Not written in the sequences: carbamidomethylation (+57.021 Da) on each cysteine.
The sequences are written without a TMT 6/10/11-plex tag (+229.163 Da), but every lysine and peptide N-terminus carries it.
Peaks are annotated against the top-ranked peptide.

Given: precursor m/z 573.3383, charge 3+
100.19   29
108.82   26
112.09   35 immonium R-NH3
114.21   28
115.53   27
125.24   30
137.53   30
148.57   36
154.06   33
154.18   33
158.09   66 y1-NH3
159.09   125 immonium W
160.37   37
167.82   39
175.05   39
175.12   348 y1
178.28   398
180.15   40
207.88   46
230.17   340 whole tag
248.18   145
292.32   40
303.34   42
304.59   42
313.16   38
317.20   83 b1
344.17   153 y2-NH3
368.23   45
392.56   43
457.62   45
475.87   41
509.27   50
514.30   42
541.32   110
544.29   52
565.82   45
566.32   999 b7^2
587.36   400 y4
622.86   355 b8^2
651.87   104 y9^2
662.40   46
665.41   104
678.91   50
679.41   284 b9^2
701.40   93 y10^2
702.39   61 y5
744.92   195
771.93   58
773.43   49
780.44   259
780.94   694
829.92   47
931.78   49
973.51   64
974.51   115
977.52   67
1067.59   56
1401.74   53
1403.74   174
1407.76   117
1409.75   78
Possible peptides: {"SVGGKEDLIWR": 0.99}
Molecular formula: C72[13C]8H130N18[15N]2O21 | Calculated mass: 1716.9928 Da | Matched intensity: 47% | Order not fixed by the main ion series: G3-E6

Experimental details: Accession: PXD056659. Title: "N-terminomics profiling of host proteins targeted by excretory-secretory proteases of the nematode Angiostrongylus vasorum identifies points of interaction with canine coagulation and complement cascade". Species listed for the study: Canis lupus familiaris and Angiostrongylus vasorum. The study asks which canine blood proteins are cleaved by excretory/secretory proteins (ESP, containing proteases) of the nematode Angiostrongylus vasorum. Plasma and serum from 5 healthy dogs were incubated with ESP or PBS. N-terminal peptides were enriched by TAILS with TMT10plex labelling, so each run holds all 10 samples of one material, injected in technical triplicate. Sample details: material: plasma (citrate); health: healthy; tmt channels: Angiostrongylus vasorum ESP-treated and PBS control, 5 dogs each; extract: post-polymer N-terminal peptides (TAILS). Digestion: trypsin. The instrument in this experiment was Orbitrap Fusion Lumos; ions were fragmented by HCD.